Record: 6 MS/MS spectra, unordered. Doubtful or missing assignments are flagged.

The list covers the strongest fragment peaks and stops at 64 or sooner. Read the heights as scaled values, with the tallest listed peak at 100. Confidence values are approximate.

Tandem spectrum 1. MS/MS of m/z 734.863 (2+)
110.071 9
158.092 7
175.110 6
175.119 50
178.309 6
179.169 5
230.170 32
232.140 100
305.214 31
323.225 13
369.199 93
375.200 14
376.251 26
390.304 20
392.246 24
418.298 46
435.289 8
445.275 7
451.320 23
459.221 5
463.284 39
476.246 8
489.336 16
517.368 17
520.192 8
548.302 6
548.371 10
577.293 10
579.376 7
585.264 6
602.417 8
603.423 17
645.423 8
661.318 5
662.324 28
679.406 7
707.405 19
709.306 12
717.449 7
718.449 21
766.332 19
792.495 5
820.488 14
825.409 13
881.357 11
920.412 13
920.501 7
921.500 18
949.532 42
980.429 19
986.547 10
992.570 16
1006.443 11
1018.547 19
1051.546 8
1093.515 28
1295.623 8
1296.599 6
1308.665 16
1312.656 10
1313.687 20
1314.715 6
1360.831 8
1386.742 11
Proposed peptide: [+304.2071]-SAPFIEC[+45.9877]HGR selected as M+2
Estimated confidence: 85%
Peak identities: 110.071 Imm-H, 158.092 y1-NH3, 175.119 y1, 232.140 y2, 305.214 tag ion, 369.199 y3, 392.246 b1, 435.289 a2, 445.275 b2-H2O, 463.284 b2, 679.406 a4, 707.405 b4, 792.495 a5, 820.488 b5, 949.532 b6

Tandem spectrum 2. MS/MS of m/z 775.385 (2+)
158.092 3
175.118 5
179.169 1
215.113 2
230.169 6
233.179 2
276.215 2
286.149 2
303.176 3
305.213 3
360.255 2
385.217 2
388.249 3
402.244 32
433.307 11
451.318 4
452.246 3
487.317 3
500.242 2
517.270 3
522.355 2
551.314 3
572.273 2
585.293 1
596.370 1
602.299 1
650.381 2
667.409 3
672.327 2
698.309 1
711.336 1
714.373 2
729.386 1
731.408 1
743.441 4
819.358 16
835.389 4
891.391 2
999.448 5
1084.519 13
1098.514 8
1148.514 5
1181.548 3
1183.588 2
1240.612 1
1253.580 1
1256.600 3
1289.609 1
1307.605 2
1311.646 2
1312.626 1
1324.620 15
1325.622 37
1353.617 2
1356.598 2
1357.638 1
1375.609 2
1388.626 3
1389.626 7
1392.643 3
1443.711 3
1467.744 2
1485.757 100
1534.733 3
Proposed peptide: [TMTpro]-M[Oxidation]VYW[Dioxidation]TDVAGR
Estimated confidence: 90%
Peak identities: 158.092 y1-NH3, 175.118 y1, 215.113 y2-NH3, 286.149 y3-NH3, 303.176 y3, 305.213 tag ion, 385.217 y4-NH3, 402.244 y4, 452.246 b1, 487.317 b2-CH4SO, 500.242 y5-NH3, 517.270 y5, 551.314 b2, 650.381 b3-CH4SO, 714.373 b3, 819.358 y7-NH3, 999.448 y8, 1084.519 b6-CH4SO, 1098.514 y9, 1148.514 b6, 1183.588 b7-CH4SO, 1311.646 b9-CH4SO, 1357.638 b9-H2O

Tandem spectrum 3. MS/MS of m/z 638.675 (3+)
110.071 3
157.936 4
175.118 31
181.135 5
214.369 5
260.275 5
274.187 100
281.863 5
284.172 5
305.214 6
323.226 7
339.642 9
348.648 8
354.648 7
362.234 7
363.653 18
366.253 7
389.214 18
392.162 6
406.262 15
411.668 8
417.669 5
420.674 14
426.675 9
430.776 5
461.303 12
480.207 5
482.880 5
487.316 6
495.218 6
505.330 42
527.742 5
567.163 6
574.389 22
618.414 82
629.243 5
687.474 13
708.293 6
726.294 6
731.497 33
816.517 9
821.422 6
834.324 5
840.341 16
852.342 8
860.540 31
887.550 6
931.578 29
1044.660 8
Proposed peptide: [TMTpro]-TVLLEALGSPSEDVR plus an aluminium ion in place of three protons (+23.958 Da), site not determined
Estimated confidence: 90%
Peak identities: 175.118 y1, 274.187 y2, 305.214 tag ion, 354.648 y6-H2O++, 363.653 y6++, 389.214 y3, 406.262 b1, 426.675 y8-H2O++, 487.316 b2-H2O, 505.330 b2, 527.742 y10++, 618.414 b3, 629.243 y5, 708.293 y6-H2O, 726.294 y6, 731.497 b4, 852.342 y8-H2O, 860.540 b5, 931.578 b6, 1044.660 b7

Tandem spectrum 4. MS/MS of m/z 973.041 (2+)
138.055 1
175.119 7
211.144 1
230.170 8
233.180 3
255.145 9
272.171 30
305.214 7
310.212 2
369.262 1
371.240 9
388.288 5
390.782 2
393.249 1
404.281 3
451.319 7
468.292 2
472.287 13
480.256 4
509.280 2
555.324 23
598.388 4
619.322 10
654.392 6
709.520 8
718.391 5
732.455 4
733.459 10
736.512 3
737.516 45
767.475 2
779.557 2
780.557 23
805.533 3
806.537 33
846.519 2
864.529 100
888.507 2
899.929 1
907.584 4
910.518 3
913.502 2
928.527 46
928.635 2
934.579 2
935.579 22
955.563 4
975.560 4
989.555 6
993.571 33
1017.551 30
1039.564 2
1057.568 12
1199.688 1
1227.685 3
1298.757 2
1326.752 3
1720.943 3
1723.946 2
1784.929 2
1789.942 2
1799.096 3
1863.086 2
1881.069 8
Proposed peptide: [+304.2071]-K[+304.2071]C[+47.9847]EPIVM[+15.9949]TVPR
Estimated confidence: 40%
Peak identities: 175.119 y1, 211.144 int. PI, 255.145 y2-NH3, 272.171 y2, 305.214 tag ion, 310.212 int. PIV, 371.240 y3, 472.287 y4, 555.324 y5-CH4SO, 619.322 y5, 654.392 y6-CH4SO, 709.520 a1, 718.391 y6, 737.516 b1, 767.475 y7-CH4SO, 864.529 y8-CH4SO, 888.507 b2, 910.518 y8-H2O, 928.527 y8, 989.555 a3, 993.571 y9-CH4SO, 1017.551 b3, 1039.564 y9-H2O, 1057.568 y9, 1199.688 a5, 1227.685 b5, 1298.757 a6, 1326.752 b6

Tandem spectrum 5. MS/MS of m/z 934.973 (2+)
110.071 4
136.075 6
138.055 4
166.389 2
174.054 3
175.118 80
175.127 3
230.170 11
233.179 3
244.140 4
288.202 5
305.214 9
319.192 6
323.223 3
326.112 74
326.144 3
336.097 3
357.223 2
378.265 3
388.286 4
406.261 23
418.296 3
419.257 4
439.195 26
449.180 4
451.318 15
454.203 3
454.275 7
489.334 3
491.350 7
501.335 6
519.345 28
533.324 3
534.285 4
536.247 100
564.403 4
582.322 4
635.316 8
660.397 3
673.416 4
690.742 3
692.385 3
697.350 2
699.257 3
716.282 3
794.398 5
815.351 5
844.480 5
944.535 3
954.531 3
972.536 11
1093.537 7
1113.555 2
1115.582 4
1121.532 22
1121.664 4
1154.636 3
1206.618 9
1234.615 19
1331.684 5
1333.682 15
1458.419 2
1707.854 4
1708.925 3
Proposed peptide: [+304.2071]-TLPGGNQC[+45.9877]IVPIC[+47.9847]R
Estimated confidence: 40%
Peak identities: 175.118 y1, 305.214 tag ion, 326.112 y2, 326.144 int. PGGN, 378.265 a1, 406.261 b1, 439.195 y3, 454.203 int. PGGNQ, 491.350 a2, 501.335 b2-H2O, 519.345 b2, 536.247 y4, 635.316 y5, 673.416 b4, 844.480 b6, 954.531 b7-H2O, 972.536 b7, 1093.537 a8, 1121.532 b8, 1206.618 a9, 1234.615 b9, 1333.682 b10

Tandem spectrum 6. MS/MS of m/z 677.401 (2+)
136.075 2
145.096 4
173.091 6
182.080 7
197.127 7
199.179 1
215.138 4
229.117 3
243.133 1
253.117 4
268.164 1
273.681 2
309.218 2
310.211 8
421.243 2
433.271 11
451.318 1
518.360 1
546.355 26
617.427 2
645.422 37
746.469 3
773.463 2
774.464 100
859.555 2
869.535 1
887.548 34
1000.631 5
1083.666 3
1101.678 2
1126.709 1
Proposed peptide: [TMTpro]-QIVEILTAY
Estimated confidence: 99%
Peak identities: 136.075 Imm-Y, 145.096 int. TA-CO, 173.091 int. TA, 182.080 y1, 197.127 int. LT-H2O, 215.138 int. LT, 229.117 int. VE, 243.133 int. EI, 253.117 y2, 433.271 b1, 518.360 a2, 546.355 b2, 617.427 a3, 645.422 b3, 746.469 a4, 774.464 b4, 859.555 a5, 869.535 b5-H2O, 887.548 b5, 1000.631 b6, 1083.666 b7-H2O, 1101.678 b7

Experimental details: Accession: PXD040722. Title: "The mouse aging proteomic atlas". The sample is from Mus musculus. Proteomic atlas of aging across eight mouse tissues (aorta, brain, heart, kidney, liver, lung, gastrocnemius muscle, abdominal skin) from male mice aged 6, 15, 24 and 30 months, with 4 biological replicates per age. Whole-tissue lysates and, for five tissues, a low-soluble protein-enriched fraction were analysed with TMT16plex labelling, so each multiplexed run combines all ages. Digested with trypsin. For these measurements the instrument was Orbitrap Fusion Lumos.